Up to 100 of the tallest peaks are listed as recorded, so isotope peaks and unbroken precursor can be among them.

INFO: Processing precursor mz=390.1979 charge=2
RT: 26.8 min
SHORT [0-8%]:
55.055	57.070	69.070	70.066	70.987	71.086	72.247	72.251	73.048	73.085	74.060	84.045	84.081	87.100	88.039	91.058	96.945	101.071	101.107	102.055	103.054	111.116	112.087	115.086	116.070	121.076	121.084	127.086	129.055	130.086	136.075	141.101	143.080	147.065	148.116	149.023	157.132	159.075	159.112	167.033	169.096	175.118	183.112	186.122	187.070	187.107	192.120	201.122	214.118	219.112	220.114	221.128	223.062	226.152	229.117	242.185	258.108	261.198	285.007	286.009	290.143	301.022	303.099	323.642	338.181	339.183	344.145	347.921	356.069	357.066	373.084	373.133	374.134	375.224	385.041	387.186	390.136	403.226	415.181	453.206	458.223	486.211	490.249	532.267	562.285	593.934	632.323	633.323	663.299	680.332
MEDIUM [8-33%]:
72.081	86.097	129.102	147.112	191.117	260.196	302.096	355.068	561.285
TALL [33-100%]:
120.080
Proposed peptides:
- FAADDLK	confident
Formula: C35H54N8O12 | Calculated monoisotopic mass: 778.3861 Da | Precursor error: -6.2 ppm | Share of listed intensity explained: 70% | Bonds covered: 6 of 6 | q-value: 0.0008 | Source protein: Chaperone protein DnaK (dnaK, A0A0K2GIK4) | Position in protein: 508-514 | Species: Nitrospira moscoviensis | Precursor neutral mass: 778.381 Da | Order taken from the database: none
Fragment annotation: 147.11 [y1] | 260.20 [y2] | 375.22 [y3] | 490.25 [y4] | 561.29 [y5] | 632.32 [y6] | 219.11 [b2] | 129.10 [y1-H2O] | 130.09 [y1-NH3] | 242.19 [y2-H2O] | 191.12 [a2] | 115.09 [int(AA-CO)] | 143.08 [int(AA)] | 159.08 [int(AD-CO)] | 187.07 [int(AD)] | 201.12 [int(DL-CO)] | 229.12 [int(DL)] | 258.11 [int(AAD)] | 302.10 [int(ADD)] | 344.15 [int(DDL)] | 373.13 [int(AADD)] | 415.18 [int(ADDL)] | 84.08 [imm K-NH3] | 86.10 [imm L/I] | 88.04 [imm D] | 101.11 [imm K] | 120.08 [imm F] | 87.10 [imm L/I isotope] | 121.08 [imm F isotope] | 148.12 [y1 isotope] | 192.12 [a2 isotope] | 220.11 [b2 isotope] | 261.20 [y2 isotope] | 303.10 [int(ADD) isotope] | 374.13 [int(AADD) isotope] | 562.29 [y5 isotope] | 633.32 [y6 isotope]

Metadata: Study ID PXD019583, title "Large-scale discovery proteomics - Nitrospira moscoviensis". Species: Nitrospira moscoviensis. The sample: run type: fraction series; strain: M-1; genome: NZ_CP011801.1; material: cells; medium: NOB mineral salts medium with nitrite; setting: membrane bioreactor, steady state; extract: soluble protein fraction, high pH reversed-phase fractionated; fraction: high pH fraction 2. Digestion: trypsin. The peptides were measured on Q Exactive.